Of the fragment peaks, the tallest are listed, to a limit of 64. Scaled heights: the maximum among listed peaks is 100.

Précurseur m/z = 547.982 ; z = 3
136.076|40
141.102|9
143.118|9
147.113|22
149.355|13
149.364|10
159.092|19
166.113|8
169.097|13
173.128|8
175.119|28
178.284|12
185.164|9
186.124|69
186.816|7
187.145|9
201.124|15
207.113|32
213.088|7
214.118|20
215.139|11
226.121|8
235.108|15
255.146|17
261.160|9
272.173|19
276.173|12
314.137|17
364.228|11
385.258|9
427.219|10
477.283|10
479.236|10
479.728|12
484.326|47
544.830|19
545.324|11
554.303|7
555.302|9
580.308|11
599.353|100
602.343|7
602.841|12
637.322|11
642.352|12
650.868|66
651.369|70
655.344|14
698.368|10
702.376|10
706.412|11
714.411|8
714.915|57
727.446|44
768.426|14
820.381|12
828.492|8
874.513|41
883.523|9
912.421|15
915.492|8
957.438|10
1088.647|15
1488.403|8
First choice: NVKPDTLFKDVIPR
How sure: firm
Modifications: none
Calculated monoisotopic mass: 1640.9250 Da
Share of listed intensity explained: 65%
Cleavages seen: 12 of 13
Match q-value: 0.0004
Order not fixed by the main ion series: N1-V2
Identified fragments:
mz,ion
175.12,y1
186.12,a2
187.15,int(TL-CO)
213.09,int(PD)
214.12,b2
215.14,int(TL)
255.15,y2-NH3
261.16,int(LF)
272.17,y2
276.17,int(FK)
314.14,int(PDT)
364.23,y6^2
385.26,y3
427.22,int(PDTL)
484.33,y4
544.83,y9^2
554.30,b5
599.35,y5
602.34,y10^2
642.35,y11-NH3^2
650.87,y11^2
651.37,y11^2 iso1
655.34,b6
706.41,y12-NH3^2
714.92,y12^2
727.45,y6
768.43,b7
874.51,y7
915.49,b8
1088.65,y9

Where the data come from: Recorded for this sample: organism: Pseudodiploria strigosa; material: coral nubbin (tissue with skeleton). Protein cleavage by trypsin. Data were collected on Orbitrap Fusion Lumos.